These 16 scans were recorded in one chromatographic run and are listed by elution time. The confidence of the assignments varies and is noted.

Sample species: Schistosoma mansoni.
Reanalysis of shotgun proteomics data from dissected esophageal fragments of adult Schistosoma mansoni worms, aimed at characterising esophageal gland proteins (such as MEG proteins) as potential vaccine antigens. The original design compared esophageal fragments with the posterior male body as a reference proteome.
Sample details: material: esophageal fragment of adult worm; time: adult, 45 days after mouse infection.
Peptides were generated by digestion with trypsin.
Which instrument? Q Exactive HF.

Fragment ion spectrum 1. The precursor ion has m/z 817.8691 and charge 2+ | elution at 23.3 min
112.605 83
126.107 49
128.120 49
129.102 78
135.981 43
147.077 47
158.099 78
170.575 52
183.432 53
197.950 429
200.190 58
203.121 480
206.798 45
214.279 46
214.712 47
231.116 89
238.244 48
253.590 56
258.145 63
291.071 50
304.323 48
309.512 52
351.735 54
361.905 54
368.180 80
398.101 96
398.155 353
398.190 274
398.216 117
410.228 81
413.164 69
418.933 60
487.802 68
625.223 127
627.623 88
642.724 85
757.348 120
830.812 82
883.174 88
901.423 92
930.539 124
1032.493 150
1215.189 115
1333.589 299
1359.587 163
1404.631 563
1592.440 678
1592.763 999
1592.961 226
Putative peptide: MVADADKYKAEDEK with a sodium ion in place of a proton (+21.982 Da); the site is not settled, toss-up, 40%
Peaks accounted for: {"413.164": "y3 +D[Cation:Na]EK", "1032.493": "y8", "1333.589": "y11 +DAD", "1404.631": "y12 +A", "231.116": "b2 +MV", "1359.587": "b12", "129.102": "y1-H2O", "258.145": "y2-H2O", "203.121": "a2"}

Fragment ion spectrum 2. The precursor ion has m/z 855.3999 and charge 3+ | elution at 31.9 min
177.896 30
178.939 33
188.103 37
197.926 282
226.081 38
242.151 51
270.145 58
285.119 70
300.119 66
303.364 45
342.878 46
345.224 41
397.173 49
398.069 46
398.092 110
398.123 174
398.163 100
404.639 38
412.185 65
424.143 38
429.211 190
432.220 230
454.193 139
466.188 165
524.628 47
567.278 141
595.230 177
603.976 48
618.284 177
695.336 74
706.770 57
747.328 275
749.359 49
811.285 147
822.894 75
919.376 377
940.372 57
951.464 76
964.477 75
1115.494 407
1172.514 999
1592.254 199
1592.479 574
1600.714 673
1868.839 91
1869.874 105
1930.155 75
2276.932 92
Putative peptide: GPP[Oxidation]GEIGAP[Oxidation]GVP[Oxidation]GNKGP[Oxidation]VGDEGEP[Oxidation]GSR, long shot, 35%
Peaks accounted for: {"432.220": "y4", "618.284": "y6 +GE", "747.328": "y7 +E", "919.376": "y9 +GD", "1600.714": "y16", "1869.874": "y19 +P[Oxidation]GV", "454.193": "b5", "567.278": "b6 +I", "695.336": "b8 +GA", "964.477": "b11 +P[Oxidation]GV", "242.151": "int(IGA)", "270.145": "int(P[Oxidation]GV)", "285.119": "int(P[Oxidation]GN)", "300.119": "int(P[Oxidation]GE)", "397.173": "int(PP[Oxidation]GE)"}

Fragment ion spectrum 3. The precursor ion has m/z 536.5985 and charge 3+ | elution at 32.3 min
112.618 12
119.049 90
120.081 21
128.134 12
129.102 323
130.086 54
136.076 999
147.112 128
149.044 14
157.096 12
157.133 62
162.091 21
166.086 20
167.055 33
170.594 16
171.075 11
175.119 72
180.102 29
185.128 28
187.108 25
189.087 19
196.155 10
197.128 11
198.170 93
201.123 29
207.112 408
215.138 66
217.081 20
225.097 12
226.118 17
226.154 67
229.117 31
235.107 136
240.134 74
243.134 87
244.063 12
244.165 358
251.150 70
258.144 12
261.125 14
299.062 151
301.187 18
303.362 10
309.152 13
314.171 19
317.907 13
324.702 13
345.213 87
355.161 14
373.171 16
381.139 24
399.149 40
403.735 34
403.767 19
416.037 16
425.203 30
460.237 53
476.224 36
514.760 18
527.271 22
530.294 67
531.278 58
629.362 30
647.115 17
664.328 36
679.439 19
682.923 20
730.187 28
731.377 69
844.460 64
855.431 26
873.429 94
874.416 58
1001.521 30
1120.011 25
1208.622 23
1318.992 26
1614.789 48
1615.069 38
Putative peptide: YALEEKDEVAN[Deamidated]TPK, toss-up, 50% / YALEEKDEVANTPK via the M+1 peak, long shot, 30%
Peaks accounted for (first sequence): {"147.112": "y1 +K", "244.165": "y2 +P", "345.213": "y3 +T", "460.237": "y4 +N[Deamidated]", "531.278": "y5 +A", "874.416": "y8 +DEV", "235.107": "b2 +YA", "425.203": "b7²⁺", "129.102": "y1-H2O", "130.086": "y1-NH3", "226.154": "y2-H2O", "207.112": "a2", "157.133": "int(AL-CO)", "185.128": "int(AL)", "189.087": "int(N[Deamidated]T-CO)", "201.123": "int(EV-CO)", "215.138": "int(LE-CO)", "217.081": "int(N[Deamidated]T)", "229.117": "int(EV)", "240.134": "int(EK-H2O)", "243.134": "int(LE)", "258.144": "int(EK)", "314.171": "int(ALE)", "355.161": "int(EKD-H2O)", "373.171": "int(EKD)", "136.076": "imm. Y"}

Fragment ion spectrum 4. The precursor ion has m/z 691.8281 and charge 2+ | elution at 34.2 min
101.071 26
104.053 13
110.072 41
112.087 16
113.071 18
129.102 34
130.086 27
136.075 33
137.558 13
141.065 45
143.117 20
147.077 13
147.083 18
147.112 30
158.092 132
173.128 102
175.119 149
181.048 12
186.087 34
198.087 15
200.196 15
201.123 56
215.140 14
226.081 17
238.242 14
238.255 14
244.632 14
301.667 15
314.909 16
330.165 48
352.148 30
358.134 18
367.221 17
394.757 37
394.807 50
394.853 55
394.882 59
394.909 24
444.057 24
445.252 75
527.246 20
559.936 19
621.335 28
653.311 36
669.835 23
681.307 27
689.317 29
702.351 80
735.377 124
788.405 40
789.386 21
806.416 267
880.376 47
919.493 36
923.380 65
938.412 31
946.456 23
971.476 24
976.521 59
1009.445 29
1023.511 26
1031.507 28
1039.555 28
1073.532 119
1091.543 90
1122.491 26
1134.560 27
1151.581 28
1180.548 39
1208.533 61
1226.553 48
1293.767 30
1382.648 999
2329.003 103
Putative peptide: SLEISEQEAAQR, carrying a sodium ion in place of a proton (+21.982 Da) at an undetermined site, very likely, 90%
Peaks accounted for: {"175.119": "y1 +R", "445.252": "y4 +AAQ", "702.351": "y6 +QE", "1031.507": "y9 +ISE", "201.123": "b2 +SL", "352.148": "b3 +E[Cation:Na]", "681.307": "b6 +ISE", "938.412": "b8 +QE", "1009.445": "b9 +A", "1208.533": "b11 +AQ", "158.092": "y1-NH3", "173.128": "a2", "653.311": "a6", "1180.548": "a11", "1382.648": "p", "101.071": "imm. Q", "112.087": "imm. R-NH3"}

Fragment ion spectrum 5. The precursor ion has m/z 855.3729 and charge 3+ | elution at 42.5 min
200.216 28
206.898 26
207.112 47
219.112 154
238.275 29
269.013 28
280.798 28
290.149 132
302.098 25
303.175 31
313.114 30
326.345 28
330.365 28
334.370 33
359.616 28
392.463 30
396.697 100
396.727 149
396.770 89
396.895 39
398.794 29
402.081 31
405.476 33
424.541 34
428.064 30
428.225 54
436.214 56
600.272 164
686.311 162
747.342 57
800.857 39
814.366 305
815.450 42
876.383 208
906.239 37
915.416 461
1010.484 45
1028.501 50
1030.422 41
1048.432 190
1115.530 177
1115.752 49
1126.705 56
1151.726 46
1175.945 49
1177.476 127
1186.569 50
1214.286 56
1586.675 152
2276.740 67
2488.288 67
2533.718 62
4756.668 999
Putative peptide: [Carbamidomethyl]-RVDGDFEGDESNASLTGASYSSSR, likely, 70%
Peaks accounted for: {"436.214": "y4", "686.311": "y6 +SY", "814.366": "y8 +GA", "915.416": "y9 +T", "1028.501": "y10 +L", "1115.530": "y11 +S", "1186.569": "y12 +A", "428.225": "b3 +[Carbamidomethyl]-RVD", "600.272": "b5 +GD", "747.342": "b6 +F", "876.383": "b7 +E", "1048.432": "b9 +GD", "1177.476": "b10 +E", "1010.484": "y10-H2O", "1030.422": "b9-H2O", "302.098": "int(EGD)"}

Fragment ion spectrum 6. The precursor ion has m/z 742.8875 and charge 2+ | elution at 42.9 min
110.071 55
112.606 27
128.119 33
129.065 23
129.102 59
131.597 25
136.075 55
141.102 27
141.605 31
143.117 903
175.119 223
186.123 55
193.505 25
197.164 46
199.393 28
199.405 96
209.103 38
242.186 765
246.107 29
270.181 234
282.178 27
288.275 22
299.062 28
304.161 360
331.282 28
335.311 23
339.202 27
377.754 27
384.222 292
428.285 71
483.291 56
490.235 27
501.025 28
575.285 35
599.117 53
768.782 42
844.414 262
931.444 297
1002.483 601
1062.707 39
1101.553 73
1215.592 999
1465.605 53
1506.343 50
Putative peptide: [Carbamidomethyl]-LVNVASPNTIDER, likely, 65%
Peaks accounted for: {"175.119": "y1 +R", "304.161": "y2 +E", "844.414": "y7", "931.444": "y8 +S", "1002.483": "y9 +A", "1101.553": "y10 +V", "1215.592": "y11 +N", "270.181": "b2 +[Carbamidomethyl]-LV", "384.222": "b3 +N", "483.291": "b4 +V", "143.117": "a1", "242.186": "a2"}

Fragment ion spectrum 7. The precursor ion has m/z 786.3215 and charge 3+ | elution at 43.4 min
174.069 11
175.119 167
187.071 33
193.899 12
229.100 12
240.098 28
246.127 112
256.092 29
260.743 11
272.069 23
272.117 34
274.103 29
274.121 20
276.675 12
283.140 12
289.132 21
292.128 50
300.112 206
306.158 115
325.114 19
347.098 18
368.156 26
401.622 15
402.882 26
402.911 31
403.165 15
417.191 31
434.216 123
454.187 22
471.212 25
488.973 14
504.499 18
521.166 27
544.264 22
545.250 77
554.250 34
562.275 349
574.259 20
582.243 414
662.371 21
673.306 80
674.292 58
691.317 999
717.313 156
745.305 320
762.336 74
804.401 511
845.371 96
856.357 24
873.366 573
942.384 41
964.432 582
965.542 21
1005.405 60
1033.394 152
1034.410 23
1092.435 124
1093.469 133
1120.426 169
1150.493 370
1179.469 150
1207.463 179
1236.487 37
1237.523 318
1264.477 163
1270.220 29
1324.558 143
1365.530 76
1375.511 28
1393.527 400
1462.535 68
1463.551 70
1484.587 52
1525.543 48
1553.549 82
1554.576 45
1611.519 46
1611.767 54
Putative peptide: C[Pyro-carbamidomethyl]RPGQYQC[Carbamidomethyl]SSGEC[Carbamidomethyl]IEQQMR, likely, 75%
Peaks accounted for: {"175.119": "y1 +R", "306.158": "y2 +M", "434.216": "y3 +Q", "562.275": "y4 +Q", "691.317": "y5 +E", "804.401": "y6 +I", "964.432": "y7 +C[Carbamidomethyl]", "1093.469": "y8 +E", "1150.493": "y9 +G", "1237.523": "y10 +S", "1324.558": "y11 +S", "1484.587": "y12 +C[Carbamidomethyl]", "300.112": "b2 +C[Pyro-carbamidomethyl]R", "454.187": "b4 +PG", "582.243": "b5 +Q", "745.305": "b6 +Y", "873.366": "b7 +Q", "1033.394": "b8 +C[Carbamidomethyl]", "1120.426": "b9 +S", "1207.463": "b10 +S", "1264.477": "b11 +G", "1393.527": "b12 +E", "1553.549": "b13 +C[Carbamidomethyl]", "289.132": "y2-NH3", "417.191": "y3-NH3", "544.264": "y4-H2O", "545.250": "y4-NH3", "673.306": "y5-H2O", "674.292": "y5-NH3", "1375.511": "b12-H2O", "272.117": "a2", "554.250": "a5", "717.313": "a6", "845.371": "a7", "1005.405": "a8", "1092.435": "a9", "1179.469": "a10", "1236.487": "a11", "1365.530": "a12", "187.071": "int(GE)", "246.127": "int(C[Carbamidomethyl]I-CO)", "256.092": "int(SGE-H2O)", "274.103": "int(SGE)", "274.121": "int(C[Carbamidomethyl]I)", "283.140": "int(PGQ)", "292.128": "int(QY)", "347.098": "int(GEC[Carbamidomethyl])", "403.165": "int(EC[Carbamidomethyl]I)", "574.259": "int(PGQYQ)"}

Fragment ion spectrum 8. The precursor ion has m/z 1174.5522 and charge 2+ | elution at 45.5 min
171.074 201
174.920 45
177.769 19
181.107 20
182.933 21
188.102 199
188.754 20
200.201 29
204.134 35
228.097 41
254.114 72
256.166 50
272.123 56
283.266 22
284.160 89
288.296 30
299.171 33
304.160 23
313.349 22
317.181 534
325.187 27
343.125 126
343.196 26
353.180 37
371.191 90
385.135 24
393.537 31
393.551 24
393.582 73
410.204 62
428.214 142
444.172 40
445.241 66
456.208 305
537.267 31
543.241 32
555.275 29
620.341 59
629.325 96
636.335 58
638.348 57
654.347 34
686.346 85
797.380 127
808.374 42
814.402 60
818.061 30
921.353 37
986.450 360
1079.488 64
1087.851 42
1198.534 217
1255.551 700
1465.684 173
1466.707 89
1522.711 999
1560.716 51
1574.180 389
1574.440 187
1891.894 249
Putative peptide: GDP[Oxidation]GLP[Oxidation]GTVGPIGPDGDQGPSGAP[Oxidation]GK, likely, 70%
Peaks accounted for: {"204.134": "y2 +GK", "317.181": "y3 +P[Oxidation]", "445.241": "y5 +GA", "629.325": "y7 +PS", "686.346": "y8 +G", "814.402": "y9 +Q", "986.450": "y11 +GD", "1198.534": "y13 +PD", "1255.551": "y14 +G", "1465.684": "y16 +PI", "1522.711": "y17 +G", "343.125": "b4", "456.208": "b5 +L", "299.171": "y3-H2O", "371.191": "y4-NH3", "428.214": "y5-NH3", "797.380": "y9-NH3", "254.114": "int(P[Oxidation]GT-H2O)", "272.123": "int(P[Oxidation]GT)", "284.160": "int(P[Oxidation]GL)", "325.187": "int(GPIG)", "385.135": "int(PDGD)", "537.267": "int(PIGPDG)", "555.275": "int(P[Oxidation]GLP[Oxidation]GT)"}

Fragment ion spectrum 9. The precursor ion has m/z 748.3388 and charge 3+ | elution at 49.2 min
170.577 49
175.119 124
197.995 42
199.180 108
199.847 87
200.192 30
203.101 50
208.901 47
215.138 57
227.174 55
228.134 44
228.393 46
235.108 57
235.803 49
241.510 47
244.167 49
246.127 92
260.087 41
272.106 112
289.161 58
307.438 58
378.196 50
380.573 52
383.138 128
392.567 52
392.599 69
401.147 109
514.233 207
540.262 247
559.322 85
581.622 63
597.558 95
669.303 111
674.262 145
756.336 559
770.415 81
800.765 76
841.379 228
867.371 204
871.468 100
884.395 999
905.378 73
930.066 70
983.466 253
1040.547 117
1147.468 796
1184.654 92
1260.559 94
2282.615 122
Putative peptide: C[Pyro-carbamidomethyl]KELC[Carbamidomethyl]LTGSDLVQSENHNR, toss-up, 40%
Peaks accounted for: {"175.119": "y1 +R", "289.161": "y2 +N", "540.262": "y4 +NH", "669.303": "y5 +E", "756.336": "y6 +S", "884.395": "y7 +Q", "983.466": "y8 +V", "272.106": "b2 +C[Pyro-carbamidomethyl]K", "401.147": "b3 +E", "514.233": "b4 +L", "674.262": "b5 +C[Carbamidomethyl]", "1147.468": "b10", "1260.559": "b11 +L", "867.371": "y7-NH3", "383.138": "b3-H2O", "215.138": "int(LT)", "228.134": "int(VQ)", "260.087": "int(GSD)"}

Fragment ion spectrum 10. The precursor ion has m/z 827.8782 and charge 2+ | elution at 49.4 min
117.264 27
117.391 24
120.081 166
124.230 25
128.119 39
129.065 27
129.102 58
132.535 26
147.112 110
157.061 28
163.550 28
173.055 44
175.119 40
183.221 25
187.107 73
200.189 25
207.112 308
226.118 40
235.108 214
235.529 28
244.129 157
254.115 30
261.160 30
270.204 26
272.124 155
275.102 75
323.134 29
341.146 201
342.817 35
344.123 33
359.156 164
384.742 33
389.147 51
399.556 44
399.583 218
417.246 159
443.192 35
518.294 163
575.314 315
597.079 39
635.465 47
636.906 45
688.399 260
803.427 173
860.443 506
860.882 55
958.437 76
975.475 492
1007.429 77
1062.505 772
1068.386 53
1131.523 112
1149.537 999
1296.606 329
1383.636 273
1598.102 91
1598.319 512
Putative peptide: DGVSFSSN[Deamidated]GDLGTGNVK, near certain, 99%
Peaks accounted for: {"147.112": "y1 +K", "417.246": "y4 +GNV", "518.294": "y5 +T", "575.314": "y6 +G", "688.399": "y7 +L", "803.427": "y8 +D", "860.443": "y9 +G", "975.475": "y10 +N[Deamidated]", "1062.505": "y11 +S", "1149.537": "y12 +S", "1296.606": "y13 +F", "1383.636": "y14 +S", "173.055": "b2 +DG", "272.124": "b3 +V", "359.156": "b4 +S", "129.102": "y1-H2O", "1131.523": "y12-H2O", "254.115": "b3-H2O", "341.146": "b4-H2O", "244.129": "a3", "187.107": "int(VS)", "207.112": "int(SF-CO)", "235.108": "int(SF)", "120.081": "imm. F"}

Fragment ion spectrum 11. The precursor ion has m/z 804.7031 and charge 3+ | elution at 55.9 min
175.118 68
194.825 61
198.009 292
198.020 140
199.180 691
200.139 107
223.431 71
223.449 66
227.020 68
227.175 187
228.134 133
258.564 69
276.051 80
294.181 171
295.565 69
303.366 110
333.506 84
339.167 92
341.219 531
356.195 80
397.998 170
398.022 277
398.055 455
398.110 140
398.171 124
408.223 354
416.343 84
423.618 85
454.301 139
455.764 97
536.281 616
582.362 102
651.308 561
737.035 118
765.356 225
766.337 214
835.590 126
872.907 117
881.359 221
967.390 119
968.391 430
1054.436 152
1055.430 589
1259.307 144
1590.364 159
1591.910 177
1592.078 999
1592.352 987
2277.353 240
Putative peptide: IINLQNDC[Carbamidomethyl]TLTASSDN[Deamidated]DGANFK, near certain, 98%
Peaks accounted for: {"294.181": "y2 +FK", "408.223": "y3 +N", "536.281": "y5 +GA", "651.308": "y6 +D", "766.337": "y7 +N[Deamidated]", "881.359": "y8 +D", "968.391": "y9 +S", "1055.430": "y10 +S", "227.175": "b2 +II", "341.219": "b3 +N", "454.301": "b4 +L", "582.362": "b5 +Q", "199.180": "a2", "200.139": "int(IN-CO)", "228.134": "int(IN)", "356.195": "int(NLQ)"}

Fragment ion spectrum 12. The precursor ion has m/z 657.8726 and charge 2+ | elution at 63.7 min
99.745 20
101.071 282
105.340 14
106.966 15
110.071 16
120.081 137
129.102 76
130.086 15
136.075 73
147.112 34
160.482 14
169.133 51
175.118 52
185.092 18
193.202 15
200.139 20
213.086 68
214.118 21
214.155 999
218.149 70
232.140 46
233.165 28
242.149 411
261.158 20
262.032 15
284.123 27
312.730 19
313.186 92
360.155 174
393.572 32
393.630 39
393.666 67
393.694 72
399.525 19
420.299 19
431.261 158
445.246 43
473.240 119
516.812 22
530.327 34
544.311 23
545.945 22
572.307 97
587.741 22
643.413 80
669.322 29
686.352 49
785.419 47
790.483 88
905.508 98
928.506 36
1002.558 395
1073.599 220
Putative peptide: [Carbamidomethyl]-ALAPDFLVNVAK, likely, 65%
Peaks accounted for: {"147.112": "y1 +K", "218.149": "y2 +A", "431.261": "y4 +NV", "530.327": "y5 +V", "643.413": "y6 +L", "790.483": "y7 +F", "905.508": "y8 +D", "1002.558": "y9 +P", "1073.599": "y10 +A", "242.149": "b2 +[Carbamidomethyl]-AL", "313.186": "b3 +A", "785.419": "b7", "129.102": "y1-H2O", "130.086": "y1-NH3", "200.139": "y2-H2O", "101.071": "a1", "214.155": "a2", "185.092": "int(PD-CO)", "213.086": "int(PD)", "214.118": "int(VN)", "233.165": "int(FL-CO)", "261.158": "int(FL)", "284.123": "int(APD)", "360.155": "int(PDF)", "473.240": "int(PDFL)", "572.307": "int(PDFLV)", "686.352": "int(PDFLVN)", "120.081": "imm. F"}

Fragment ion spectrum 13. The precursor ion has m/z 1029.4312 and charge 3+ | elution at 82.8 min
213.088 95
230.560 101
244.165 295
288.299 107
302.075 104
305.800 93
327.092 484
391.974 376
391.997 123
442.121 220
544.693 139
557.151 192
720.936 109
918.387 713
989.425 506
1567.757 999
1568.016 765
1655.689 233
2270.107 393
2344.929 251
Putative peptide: N[Ammonia-loss]NDDDQYIWESSAGGTFTIAPDDSEMPK, long shot, 20% / NN[Ammonia-loss]DDDQYIWESSAGGTFTIAPDDSEMPK, long shot, 20%
Peaks accounted for (first sequence): {"244.165": "y2 +PK", "918.387": "y8", "989.425": "y9 +A", "327.092": "b3 +N[Ammonia-loss]ND", "442.121": "b4 +D", "557.151": "b5 +D"}

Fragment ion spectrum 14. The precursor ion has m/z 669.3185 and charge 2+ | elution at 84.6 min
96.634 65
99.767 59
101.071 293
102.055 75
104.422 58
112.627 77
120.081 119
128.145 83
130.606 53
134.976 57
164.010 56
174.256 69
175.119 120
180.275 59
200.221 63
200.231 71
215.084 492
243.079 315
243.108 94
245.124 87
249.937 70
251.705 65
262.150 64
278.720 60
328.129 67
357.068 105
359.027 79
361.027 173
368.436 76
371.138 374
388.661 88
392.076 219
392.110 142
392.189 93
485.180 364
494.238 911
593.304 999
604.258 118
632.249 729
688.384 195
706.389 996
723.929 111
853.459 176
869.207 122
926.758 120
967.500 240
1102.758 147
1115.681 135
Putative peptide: C[Pyro-carbamidomethyl]VQNFLVTMSR, likely, 75%
Peaks accounted for: {"175.119": "y1 +R", "262.150": "y2 +S", "494.238": "y4 +TM", "593.304": "y5 +V", "706.389": "y6 +L", "853.459": "y7 +F", "967.500": "y8 +N", "243.079": "b2 +C[Pyro-carbamidomethyl]V", "371.138": "b3 +Q", "485.180": "b4 +N", "632.249": "b5 +F", "245.124": "y2-NH3", "688.384": "y6-H2O", "215.084": "a2", "604.258": "a5", "243.108": "int(QN)", "101.071": "imm. Q", "120.081": "imm. F"}

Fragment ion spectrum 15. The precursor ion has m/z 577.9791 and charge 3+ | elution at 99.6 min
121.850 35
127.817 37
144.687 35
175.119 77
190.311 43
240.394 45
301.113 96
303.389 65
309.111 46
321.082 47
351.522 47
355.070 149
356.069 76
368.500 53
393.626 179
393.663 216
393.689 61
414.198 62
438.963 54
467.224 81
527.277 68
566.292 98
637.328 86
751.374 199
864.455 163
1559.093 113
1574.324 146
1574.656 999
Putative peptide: N[Deamidated]GQILVELINAVYER, very likely, 95%
Peaks accounted for: {"175.119": "y1 +R", "467.224": "y3 +YE", "566.292": "y4 +V", "637.328": "y5 +A", "751.374": "y6 +N", "864.455": "y7 +I", "301.113": "b3 +N[Deamidated]GQ", "414.198": "b4 +I", "527.277": "b5 +L"}

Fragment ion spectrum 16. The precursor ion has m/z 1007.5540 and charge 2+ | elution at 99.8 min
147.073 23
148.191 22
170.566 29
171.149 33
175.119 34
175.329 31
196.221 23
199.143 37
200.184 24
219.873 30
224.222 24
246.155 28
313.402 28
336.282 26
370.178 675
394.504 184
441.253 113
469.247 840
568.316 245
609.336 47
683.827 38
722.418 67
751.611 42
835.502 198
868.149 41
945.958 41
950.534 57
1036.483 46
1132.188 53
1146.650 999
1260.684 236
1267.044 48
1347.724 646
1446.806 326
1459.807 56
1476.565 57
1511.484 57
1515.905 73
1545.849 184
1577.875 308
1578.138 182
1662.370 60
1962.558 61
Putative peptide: C[Pyro-carbamidomethyl]IIVVVSNPVDILTYVAR, likely, 70%
Peaks accounted for: {"175.119": "y1 +R", "246.155": "y2 +A", "609.336": "y5 +TYV", "722.418": "y6 +L", "835.502": "y7 +I", "950.534": "y8 +D", "1146.650": "y10 +PV", "1260.684": "y11 +N", "1347.724": "y12 +S", "1545.849": "y14 +VV", "370.178": "b3 +C[Pyro-carbamidomethyl]II", "469.247": "b4 +V", "568.316": "b5 +V", "441.253": "a4", "171.149": "int(VV-CO)", "199.143": "int(VV)"}